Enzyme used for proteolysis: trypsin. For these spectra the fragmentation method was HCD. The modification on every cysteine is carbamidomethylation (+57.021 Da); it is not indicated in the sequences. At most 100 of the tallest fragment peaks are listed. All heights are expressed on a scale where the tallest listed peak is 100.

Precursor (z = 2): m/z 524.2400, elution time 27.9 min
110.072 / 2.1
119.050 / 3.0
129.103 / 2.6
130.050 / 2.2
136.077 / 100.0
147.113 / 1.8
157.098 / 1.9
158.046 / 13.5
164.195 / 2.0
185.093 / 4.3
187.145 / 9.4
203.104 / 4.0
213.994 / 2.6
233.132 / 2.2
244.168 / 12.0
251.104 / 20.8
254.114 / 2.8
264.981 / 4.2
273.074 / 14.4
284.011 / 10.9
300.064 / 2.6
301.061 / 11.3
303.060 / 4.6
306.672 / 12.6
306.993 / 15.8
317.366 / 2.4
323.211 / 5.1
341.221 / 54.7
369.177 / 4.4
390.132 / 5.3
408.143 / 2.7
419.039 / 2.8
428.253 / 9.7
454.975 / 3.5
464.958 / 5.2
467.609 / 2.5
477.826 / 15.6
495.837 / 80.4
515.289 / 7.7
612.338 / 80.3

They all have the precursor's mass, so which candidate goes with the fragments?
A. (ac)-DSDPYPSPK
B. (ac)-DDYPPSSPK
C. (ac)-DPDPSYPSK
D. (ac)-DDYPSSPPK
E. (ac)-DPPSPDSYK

D

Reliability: 0.99
Peak annotations: 136.077 Imm-Y; 612.338 y6; 341.221 y3; 273.074 b2; 158.046 b1; 306.672 y6^2; 244.168 y2; 428.253 y4; 515.289 y5; 323.211 y3-H2O; 369.177 internal PSSP; 185.093 internal PS; 408.143 a3; 129.103 y1-H2O; 130.050 a1; 157.098 internal PS-CO; 147.113 y1